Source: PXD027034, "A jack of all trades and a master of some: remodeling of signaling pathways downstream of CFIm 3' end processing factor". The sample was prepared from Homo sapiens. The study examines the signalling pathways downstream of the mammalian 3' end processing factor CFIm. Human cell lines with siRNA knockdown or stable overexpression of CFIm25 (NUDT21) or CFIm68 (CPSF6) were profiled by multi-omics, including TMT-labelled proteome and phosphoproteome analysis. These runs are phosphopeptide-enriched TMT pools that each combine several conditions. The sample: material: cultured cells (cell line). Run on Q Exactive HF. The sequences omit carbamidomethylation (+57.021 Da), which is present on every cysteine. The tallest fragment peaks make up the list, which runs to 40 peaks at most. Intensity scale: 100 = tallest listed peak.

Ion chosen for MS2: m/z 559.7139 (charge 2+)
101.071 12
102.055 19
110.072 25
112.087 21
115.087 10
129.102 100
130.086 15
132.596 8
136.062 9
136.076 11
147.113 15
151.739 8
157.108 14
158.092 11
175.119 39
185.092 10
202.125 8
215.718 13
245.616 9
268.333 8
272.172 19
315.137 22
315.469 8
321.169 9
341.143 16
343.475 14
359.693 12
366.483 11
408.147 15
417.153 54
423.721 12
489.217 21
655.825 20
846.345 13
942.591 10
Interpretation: no confident match